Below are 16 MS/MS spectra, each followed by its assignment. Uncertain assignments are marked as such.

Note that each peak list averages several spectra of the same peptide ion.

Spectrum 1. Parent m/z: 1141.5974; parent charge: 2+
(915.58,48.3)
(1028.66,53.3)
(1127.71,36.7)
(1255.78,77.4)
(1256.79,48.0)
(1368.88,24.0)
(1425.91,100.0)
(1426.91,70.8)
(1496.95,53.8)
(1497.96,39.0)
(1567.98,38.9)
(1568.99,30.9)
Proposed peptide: EVEDLEAAGIQVIQIDEAALR, 90%
Chemical formula: C98H164N26O36
Order taken from the database: E1-E6, Q14-R21
Labelled peaks: 915.58 is y8, 1028.66 is y9, 1127.71 is y10, 1255.78 is y11, 1256.79 is y11 isotope, 1368.88 is y12, 1425.91 is y13, 1426.91 is y13 isotope, 1496.95 is y14, 1497.96 is y14 isotope, 1567.98 is y15, 1568.99 is y15 isotope

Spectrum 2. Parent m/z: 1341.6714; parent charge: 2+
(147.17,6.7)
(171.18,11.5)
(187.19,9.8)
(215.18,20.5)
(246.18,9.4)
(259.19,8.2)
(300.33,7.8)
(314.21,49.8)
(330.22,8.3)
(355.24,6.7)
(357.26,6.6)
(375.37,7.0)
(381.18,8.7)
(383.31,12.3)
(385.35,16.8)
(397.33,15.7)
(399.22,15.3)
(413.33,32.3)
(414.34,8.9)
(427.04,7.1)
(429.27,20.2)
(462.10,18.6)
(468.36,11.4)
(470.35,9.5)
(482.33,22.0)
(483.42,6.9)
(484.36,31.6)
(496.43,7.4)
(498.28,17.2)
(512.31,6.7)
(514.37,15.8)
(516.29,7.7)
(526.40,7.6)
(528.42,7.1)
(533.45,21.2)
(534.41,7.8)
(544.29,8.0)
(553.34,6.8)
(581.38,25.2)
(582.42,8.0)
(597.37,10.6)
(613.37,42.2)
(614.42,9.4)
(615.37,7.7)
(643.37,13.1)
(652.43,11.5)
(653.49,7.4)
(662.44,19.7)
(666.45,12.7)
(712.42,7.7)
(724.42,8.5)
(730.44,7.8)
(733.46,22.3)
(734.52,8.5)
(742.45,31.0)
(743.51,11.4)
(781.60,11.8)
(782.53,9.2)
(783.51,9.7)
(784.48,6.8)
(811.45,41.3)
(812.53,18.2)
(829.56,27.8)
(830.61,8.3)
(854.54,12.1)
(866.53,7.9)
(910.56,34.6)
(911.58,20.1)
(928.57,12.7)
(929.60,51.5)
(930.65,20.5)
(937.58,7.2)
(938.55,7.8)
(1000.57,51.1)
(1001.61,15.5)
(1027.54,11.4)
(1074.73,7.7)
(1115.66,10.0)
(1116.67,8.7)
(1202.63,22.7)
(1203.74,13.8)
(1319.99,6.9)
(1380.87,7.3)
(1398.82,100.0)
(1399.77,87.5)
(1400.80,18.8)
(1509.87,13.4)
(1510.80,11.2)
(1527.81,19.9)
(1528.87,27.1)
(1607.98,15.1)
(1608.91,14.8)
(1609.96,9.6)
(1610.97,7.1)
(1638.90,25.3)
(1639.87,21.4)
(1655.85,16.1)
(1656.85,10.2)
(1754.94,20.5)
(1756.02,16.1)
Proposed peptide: DVVVAEESVVQEPVSDAPVAEASEVK, 99%
Chemical formula: C115H188N28O45
Order taken from the database: D1-V2, P13-V14, P18-V19, A22-S23
Labelled peaks: 147.17 is y1, 187.19 is a2, 215.18 is b2, 246.18 is y2, 314.21 is b3, 357.26 is y3-H2O, 375.37 is y3, 385.35 is a4, 413.33 is b4, 414.34 is b4 isotope, 484.36 is b5, 516.29 is y5-NH3, 533.45 is y5, 534.41 is y5 isotope, 613.37 is b6, 614.42 is b6 isotope, 662.44 is y6, 724.42 is b7-H2O, 733.46 is y7, 734.52 is y7 isotope, 742.45 is b7, 743.51 is b7 isotope, 811.45 is b8-H2O, 812.53 is b8-H2O isotope, 829.56 is b8, 830.61 is b8 isotope, 910.56 is b9-H2O, 928.57 is b9, 929.60 is y9, 930.65 is y9 isotope, 1000.57 is y10, 1001.61 is y10 isotope, 1027.54 is b10, 1115.66 is y11, 1116.67 is y11 isotope, 1202.63 is y12, 1203.74 is y12 isotope, 1380.87 is y14-H2O, 1398.82 is y14, 1399.77 is y14 isotope, 1527.81 is y15, 1638.90 is y16-NH3, 1639.87 is y16-NH3 isotope, 1655.85 is y16, 1656.85 is y16 isotope, 1754.94 is y17, 1756.02 is y17 isotope

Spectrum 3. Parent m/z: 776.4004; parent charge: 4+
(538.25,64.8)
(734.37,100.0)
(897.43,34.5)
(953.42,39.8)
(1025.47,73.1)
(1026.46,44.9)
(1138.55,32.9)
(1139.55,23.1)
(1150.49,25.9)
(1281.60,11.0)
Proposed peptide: ASAHPFENVQSLLPVTSWLGAYPVPEHR, 90%
Chemical formula: C143H212N38O40
Order taken from the database: A1-V9, Q10-L12, L13-W18, G20-A21, P23-V24, P25-R28
Labelled peaks: 538.25 is y4, 734.37 is y6, 897.43 is y7, 953.42 is b9, 1025.47 is y9, 1026.46 is y9 isotope, 1138.55 is y10, 1139.55 is y10 isotope, 1150.49 is b11-H2O, 1281.60 is b12

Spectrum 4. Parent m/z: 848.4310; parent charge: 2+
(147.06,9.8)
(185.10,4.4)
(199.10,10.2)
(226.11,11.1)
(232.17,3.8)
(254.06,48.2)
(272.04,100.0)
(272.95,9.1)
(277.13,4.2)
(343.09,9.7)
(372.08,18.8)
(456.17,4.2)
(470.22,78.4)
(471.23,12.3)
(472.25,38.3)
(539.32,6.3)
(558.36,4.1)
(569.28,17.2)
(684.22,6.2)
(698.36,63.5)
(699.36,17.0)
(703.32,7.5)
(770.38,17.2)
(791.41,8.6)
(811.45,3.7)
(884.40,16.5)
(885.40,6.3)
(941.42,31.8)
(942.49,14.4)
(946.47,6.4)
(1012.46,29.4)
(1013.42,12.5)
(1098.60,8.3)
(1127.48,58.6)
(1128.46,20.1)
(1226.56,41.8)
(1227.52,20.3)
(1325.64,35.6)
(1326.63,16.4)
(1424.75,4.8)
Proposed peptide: (ac)-ASAVVVDAGDAPEPTVR, 99%
Chemical formula: C72H118N20O27
Order taken from the database: A1-A3, D10-A11, P12-E13, P14-R17
Labelled peaks: 254.06 is b3-H2O, 272.04 is b3, 343.09 is a4, 470.22 is b5, 472.25 is y4, 569.28 is b6, 684.22 is b7, 698.36 is y6, 699.36 is y6 isotope, 884.40 is y8, 885.40 is y8 isotope, 941.42 is y9, 942.49 is y9 isotope, 1012.46 is y10, 1013.42 is y10 isotope, 1127.48 is y11, 1128.46 is y11 isotope, 1226.56 is y12, 1227.52 is y12 isotope, 1325.64 is y13, 1326.63 is y13 isotope, 1424.75 is y14

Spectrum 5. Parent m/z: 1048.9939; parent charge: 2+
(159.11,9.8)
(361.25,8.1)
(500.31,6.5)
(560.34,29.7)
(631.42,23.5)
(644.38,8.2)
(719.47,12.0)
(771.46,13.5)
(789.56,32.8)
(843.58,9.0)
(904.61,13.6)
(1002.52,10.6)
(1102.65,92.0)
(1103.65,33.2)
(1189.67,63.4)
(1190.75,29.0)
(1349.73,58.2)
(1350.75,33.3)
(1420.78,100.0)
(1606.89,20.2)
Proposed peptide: DEVFSVAC(cam)SPTDASLVASGGK, 90%
Chemical formula: C88H141N23O34S
Order taken from the database: D1-F4, S5-V6, P10-T11, A13-S14, L15-K21
Labelled peaks: 500.31 is y6-H2O, 560.34 is b5-H2O, 631.42 is y7, 771.46 is y9-H2O, 789.56 is y9, 904.61 is y10, 1102.65 is y12, 1103.65 is y12 isotope, 1189.67 is y13, 1190.75 is y13 isotope, 1349.73 is y14, 1350.75 is y14 isotope, 1420.78 is y15, 1606.89 is y17

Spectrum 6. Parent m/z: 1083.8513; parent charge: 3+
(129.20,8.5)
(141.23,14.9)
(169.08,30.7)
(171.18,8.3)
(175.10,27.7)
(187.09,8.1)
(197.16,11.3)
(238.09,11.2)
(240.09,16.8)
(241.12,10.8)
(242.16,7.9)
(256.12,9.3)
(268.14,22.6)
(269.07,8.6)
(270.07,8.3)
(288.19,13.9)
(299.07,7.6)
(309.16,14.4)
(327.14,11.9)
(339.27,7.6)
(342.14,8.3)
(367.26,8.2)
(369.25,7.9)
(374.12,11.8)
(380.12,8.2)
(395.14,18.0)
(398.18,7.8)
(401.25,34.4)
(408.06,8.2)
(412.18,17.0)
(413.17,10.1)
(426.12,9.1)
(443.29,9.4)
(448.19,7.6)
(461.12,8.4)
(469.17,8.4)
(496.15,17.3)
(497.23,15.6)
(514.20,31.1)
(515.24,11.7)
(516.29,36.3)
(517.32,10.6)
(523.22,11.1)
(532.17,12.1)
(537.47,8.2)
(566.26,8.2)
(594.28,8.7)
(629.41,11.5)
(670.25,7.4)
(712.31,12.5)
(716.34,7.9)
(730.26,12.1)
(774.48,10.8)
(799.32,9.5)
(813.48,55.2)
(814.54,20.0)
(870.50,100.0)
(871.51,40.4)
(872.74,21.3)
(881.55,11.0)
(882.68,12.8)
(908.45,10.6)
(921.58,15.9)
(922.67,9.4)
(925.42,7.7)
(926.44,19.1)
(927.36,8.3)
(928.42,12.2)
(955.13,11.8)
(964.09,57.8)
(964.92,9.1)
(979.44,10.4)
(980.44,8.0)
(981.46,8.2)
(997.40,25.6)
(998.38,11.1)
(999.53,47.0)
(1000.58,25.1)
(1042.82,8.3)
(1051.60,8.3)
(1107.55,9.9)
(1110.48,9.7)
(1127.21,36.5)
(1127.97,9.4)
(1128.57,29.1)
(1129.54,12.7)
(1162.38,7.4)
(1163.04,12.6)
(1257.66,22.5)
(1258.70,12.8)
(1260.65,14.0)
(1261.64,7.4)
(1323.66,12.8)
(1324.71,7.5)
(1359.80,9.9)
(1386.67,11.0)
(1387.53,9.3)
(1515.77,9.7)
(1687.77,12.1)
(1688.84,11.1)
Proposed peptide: ATNSSAPTPVAPASAPAAGDEEEEEGPSLDLLR, 99%
Chemical formula: C136H217N37O55
Order taken from the database: A1-S4, P7-T8, P9-V10, P12-A15, P16-A18, G19-D20
Labelled peaks: 175.10 is y1, 288.19 is y2, 374.12 is b4, 398.18 is y7-H2O^2, 401.25 is y3, 461.12 is b5, 514.20 is b6-H2O, 516.29 is y4, 517.32 is y4 isotope, 532.17 is b6, 629.41 is y5, 712.31 is b8-H2O, 716.34 is y6, 730.26 is b8, 813.48 is y7, 814.54 is y7 isotope, 870.50 is y8, 871.51 is y8 isotope, 908.45 is b10-H2O, 926.44 is b10, 927.36 is b10 isotope, 955.13 is y18-H2O^2, 964.09 is y18^2, 979.44 is b11-H2O, 997.40 is b11 or b22^2, 999.53 is y9, 1000.58 is y9 isotope, 1127.21 is y22^2, 1128.57 is y10, 1129.54 is y10 isotope, 1163.04 is y23^2, 1257.66 is y11, 1258.70 is y11 isotope, 1260.65 is y25^2, 1323.66 is b15, 1324.71 is b15 isotope, 1359.80 is y27^2, 1386.67 is y12, 1387.53 is y12 isotope, 1515.77 is y13, 1687.77 is y15, 1688.84 is y15 isotope

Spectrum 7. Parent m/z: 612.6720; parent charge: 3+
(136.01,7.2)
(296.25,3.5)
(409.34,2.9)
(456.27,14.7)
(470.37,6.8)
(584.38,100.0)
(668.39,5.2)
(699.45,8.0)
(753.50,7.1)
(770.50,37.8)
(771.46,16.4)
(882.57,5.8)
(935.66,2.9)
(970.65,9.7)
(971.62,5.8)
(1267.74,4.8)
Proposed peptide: AAEALLPSLSIWPPSQR, 90%
Chemical formula: C84H134N22O24
Order taken from the database: A1-L5, P7-S8, S10-I11, P13-R17
Labelled peaks: 456.27 is b5, 470.37 is y4-NH3, 584.38 is y5, 753.50 is b8, 770.50 is y6, 771.46 is y6 isotope, 935.66 is b10-H2O, 970.65 is y8, 971.62 is y8 isotope, 1267.74 is y11

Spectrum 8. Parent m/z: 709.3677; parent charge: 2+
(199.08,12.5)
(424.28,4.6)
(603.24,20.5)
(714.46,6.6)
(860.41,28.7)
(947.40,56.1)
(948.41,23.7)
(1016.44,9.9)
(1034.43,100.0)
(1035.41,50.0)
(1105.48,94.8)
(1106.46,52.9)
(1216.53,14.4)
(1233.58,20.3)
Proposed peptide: ALQASSEQESLVR, 99%
Chemical formula: C58H100N18O23
Order taken from the database: A1-L2, E7-Q8, E9-R13
Labelled peaks: 603.24 is y5, 714.46 is y6-NH3, 860.41 is y7, 947.40 is y8, 948.41 is y8 isotope, 1016.44 is y9-H2O, 1034.43 is y9, 1035.41 is y9 isotope, 1105.48 is y10, 1106.46 is y10 isotope, 1216.53 is y11-NH3, 1233.58 is y11

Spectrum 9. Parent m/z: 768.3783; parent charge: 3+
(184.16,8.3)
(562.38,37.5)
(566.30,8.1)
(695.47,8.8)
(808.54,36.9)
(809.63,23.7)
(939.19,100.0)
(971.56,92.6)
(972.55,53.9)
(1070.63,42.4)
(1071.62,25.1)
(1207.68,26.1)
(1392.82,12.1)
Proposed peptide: DTPLLQGADGQHVYFVHSYR, 90%
Chemical formula: C104H151N29O31
Order taken from the database: D1-L4, L5-D9, G10-Q11, F15-V16, H17-R20
Labelled peaks: 562.38 is y4, 808.54 is y6, 809.63 is y6 isotope, 939.19 is y16^2, 971.56 is y7, 972.55 is y7 isotope, 1070.63 is y8, 1071.62 is y8 isotope, 1207.68 is y9, 1392.82 is y11

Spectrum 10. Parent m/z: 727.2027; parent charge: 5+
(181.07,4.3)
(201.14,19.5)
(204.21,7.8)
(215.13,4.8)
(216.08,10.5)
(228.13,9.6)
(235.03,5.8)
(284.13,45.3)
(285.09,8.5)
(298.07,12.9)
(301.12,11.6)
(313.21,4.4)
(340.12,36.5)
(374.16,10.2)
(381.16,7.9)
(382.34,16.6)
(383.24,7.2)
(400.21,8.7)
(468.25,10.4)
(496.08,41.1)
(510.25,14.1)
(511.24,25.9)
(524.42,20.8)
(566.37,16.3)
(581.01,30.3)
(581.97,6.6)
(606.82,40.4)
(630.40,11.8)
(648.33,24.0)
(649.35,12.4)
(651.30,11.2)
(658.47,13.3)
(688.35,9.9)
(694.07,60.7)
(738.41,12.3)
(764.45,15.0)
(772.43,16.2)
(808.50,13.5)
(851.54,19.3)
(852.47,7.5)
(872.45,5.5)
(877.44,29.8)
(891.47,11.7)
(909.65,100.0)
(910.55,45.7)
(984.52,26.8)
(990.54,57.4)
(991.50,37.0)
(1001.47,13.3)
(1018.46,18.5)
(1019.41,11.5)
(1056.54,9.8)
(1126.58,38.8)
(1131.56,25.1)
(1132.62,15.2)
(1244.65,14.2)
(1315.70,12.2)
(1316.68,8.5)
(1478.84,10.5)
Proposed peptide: DKNHGVILIPEGLVESIPELYALLQEIHGLHGK, 99%
Chemical formula: C166H267N43O48
Order taken from the database: D1-V6, P10-L13, V14-S16, P18-L20, Q25-E26, L30-H31, G32-K33
Labelled peaks: 204.21 is y2, 216.08 is a2, 228.13 is y4^2, 340.12 is b3-H2O, 381.16 is y7^2, 496.08 is b9^2, 510.25 is y9^2, 511.24 is y5, 566.37 is y10^2, 606.82 is y16^3, 630.40 is y6-H2O, 648.33 is y6, 649.35 is y6 isotope, 651.30 is b6, 658.47 is y12^2, 694.07 is b13^2, 764.45 is b7, 851.54 is b16^2, 872.45 is y8-H2O, 877.44 is b8, 909.65 is y16^2, 990.54 is b9, 991.50 is b9 isotope, 1001.47 is y9-NH3, 1018.46 is y9, 1019.41 is y9 isotope, 1131.56 is y10, 1132.62 is y10 isotope, 1244.65 is y11, 1315.70 is y12, 1316.68 is y12 isotope, 1478.84 is y13

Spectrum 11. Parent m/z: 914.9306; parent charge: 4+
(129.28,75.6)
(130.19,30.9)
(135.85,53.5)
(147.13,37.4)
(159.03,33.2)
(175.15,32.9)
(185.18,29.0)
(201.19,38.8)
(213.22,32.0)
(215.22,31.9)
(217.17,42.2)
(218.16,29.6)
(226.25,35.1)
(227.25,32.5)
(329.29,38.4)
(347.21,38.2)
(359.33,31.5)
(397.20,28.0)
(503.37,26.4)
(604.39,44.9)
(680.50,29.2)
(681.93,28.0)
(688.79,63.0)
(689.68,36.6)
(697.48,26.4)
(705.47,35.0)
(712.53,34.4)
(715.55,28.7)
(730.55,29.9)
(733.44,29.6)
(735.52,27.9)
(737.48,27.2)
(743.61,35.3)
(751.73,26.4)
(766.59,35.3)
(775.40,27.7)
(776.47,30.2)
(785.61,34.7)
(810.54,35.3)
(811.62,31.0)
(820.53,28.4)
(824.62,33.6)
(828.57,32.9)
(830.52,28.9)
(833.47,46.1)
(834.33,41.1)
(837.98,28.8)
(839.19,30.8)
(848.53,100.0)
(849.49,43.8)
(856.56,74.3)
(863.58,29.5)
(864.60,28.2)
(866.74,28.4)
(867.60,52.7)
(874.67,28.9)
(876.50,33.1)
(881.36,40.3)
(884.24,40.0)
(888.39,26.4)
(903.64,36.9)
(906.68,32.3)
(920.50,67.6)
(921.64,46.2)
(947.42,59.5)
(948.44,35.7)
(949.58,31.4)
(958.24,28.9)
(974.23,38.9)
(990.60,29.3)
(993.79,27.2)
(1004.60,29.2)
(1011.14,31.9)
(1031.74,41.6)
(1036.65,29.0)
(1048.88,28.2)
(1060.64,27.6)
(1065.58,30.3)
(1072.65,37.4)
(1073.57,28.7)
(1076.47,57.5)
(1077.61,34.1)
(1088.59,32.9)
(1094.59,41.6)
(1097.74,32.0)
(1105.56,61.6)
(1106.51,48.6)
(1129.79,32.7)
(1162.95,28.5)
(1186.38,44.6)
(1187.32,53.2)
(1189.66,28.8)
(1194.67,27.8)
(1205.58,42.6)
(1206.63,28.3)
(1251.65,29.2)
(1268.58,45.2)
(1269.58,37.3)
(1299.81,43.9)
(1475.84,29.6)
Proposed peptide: APDLSQMIPKPETSGLGLEDNEEEEVDETGVEAK, 90%
Chemical formula: C153H246N38O63S
Order taken from the database: A1-L4, S5-I8, P9-L16, G17-N21, G30-V31, E32-A33
Labelled peaks: 147.13 is y1, 347.21 is y3, 397.20 is b4, 503.37 is y5, 604.39 is y6, 733.44 is y7, 830.52 is y8-H2O, 833.47 is b16^2, 848.53 is y8, 849.49 is y8 isotope, 856.56 is b8, 947.42 is y9, 948.44 is y9 isotope, 1076.47 is y10, 1077.61 is y10 isotope, 1097.74 is b21^2, 1205.58 is y11, 1206.63 is y11 isotope

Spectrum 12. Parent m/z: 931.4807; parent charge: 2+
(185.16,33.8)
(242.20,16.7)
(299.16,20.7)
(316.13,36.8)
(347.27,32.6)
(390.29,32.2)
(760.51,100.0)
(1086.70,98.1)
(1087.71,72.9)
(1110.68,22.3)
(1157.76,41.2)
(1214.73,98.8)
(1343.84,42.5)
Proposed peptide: EFIEEGAGAVVLADINSK, 90%
Chemical formula: C82H132N20O29
Order taken from the database: E1-I3, G8-V11, L12-K18
Labelled peaks: 390.29 is b3, 760.51 is y7, 1086.70 is y11, 1087.71 is y11 isotope, 1157.76 is y12, 1214.73 is y13, 1343.84 is y14

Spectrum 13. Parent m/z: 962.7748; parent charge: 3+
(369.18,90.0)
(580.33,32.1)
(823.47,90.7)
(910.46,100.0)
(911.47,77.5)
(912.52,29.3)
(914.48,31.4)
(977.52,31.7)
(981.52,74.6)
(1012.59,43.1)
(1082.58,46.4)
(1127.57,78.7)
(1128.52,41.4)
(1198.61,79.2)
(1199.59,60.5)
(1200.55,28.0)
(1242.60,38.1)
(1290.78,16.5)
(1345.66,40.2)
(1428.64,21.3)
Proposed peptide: AALAGEDK(ac)DVDAFLADC(cam)TASGDAAYGAAK, 65% or (ac)-AALAGEDKDVDAFLADC(cam)TASGDAAYGAAK, 25%
These differ only in where the modification sits.
Organism: Zea mays
Labelled peaks for the first candidate: 580.33 is y6, 823.47 is y9, 910.46 is y10, 981.52 is y11, 1012.59 is b10, 1082.58 is y12, 1127.57 is b11, 1128.52 is b11 isotope, 1198.61 is b12, 1199.59 is b12 isotope, 1242.60 is y13, 1290.78 is b26-H2O^2, 1345.66 is b13, 1428.64 is y15

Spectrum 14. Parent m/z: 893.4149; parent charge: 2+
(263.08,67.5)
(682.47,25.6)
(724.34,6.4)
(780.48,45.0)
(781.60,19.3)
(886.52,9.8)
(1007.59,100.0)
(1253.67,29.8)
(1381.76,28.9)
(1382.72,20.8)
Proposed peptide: DFAAEMDPEVHALNAR, 60% or something unlisted, 40%
Labelled peaks: 263.08 is b2, 682.47 is y12-H2O^2, 780.48 is y7 or b7, 1381.76 is y12, 1382.72 is y12 isotope

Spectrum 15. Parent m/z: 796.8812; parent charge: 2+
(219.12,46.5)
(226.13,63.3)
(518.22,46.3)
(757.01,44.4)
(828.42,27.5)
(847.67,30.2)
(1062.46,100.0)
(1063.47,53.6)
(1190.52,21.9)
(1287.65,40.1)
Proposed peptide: AFSPQTDAEQGGGSLK, 90%
Chemical formula: C67H105N19O26
Order taken from the database: A1-F2, T6-Q10, G11-K16
Labelled peaks: 219.12 is b2, 518.22 is y6, 828.42 is y9-H2O, 1062.46 is y11, 1063.47 is y11 isotope, 1190.52 is y12, 1287.65 is y13

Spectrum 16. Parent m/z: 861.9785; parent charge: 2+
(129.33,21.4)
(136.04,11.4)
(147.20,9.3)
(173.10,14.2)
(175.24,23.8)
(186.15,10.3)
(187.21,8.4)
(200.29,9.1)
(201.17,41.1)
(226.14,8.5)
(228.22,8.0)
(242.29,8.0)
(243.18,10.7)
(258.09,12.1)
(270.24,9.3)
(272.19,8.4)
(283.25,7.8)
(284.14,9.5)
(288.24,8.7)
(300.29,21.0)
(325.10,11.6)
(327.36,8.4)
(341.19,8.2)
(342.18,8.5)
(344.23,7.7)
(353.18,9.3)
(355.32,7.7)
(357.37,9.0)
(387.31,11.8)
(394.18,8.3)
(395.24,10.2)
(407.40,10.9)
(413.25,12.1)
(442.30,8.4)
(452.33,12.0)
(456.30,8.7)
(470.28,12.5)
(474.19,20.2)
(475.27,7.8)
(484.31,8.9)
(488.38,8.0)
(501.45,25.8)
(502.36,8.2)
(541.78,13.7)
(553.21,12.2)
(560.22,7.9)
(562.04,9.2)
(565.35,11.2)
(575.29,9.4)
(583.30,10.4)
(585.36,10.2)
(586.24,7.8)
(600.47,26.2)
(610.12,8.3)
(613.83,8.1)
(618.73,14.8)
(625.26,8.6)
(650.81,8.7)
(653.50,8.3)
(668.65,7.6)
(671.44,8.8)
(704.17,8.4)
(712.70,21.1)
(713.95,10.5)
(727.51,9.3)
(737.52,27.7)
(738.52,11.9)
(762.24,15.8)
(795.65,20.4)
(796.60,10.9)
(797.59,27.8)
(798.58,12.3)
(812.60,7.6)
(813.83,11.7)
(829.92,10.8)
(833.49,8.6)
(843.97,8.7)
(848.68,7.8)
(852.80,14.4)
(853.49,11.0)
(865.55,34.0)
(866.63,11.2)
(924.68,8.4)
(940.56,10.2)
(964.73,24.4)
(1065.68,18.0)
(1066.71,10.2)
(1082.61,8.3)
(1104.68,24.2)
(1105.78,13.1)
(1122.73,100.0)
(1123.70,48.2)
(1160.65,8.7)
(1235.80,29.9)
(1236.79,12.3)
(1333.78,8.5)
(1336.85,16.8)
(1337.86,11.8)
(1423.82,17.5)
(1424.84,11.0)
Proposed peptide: AEVSTIGTVQHVNLVR, 99%
Chemical formula: C74H127N23O24
Order taken from the database: A1-E2, N13-V15
Labelled peaks: 173.10 is a2, 175.24 is y1, 201.17 is b2, 272.19 is a3, 283.25 is b3-NH3, 300.29 is b3, 387.31 is b4 or y3, 470.28 is b5-H2O, 488.38 is b5, 501.45 is y4, 502.36 is y4 isotope, 562.04 is y10^2, 583.30 is b6-H2O, 600.47 is y5, 712.70 is y13^2, 737.52 is y6, 738.52 is y6 isotope, 762.24 is y14^2, 848.68 is y7-NH3, 865.55 is y7, 866.63 is y7 isotope, 964.73 is y8, 1065.68 is y9, 1066.71 is y9 isotope, 1104.68 is y10-H2O, 1105.78 is y10-H2O isotope, 1122.73 is y10, 1235.80 is y11, 1236.79 is y11 isotope, 1336.85 is y12, 1337.86 is y12 isotope, 1423.82 is y13, 1424.84 is y13 isotope

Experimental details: The sample analysed here came from Zea mays. The spectra were recorded with HCD fragmentation. Fragment tolerance: 0.5 m/z.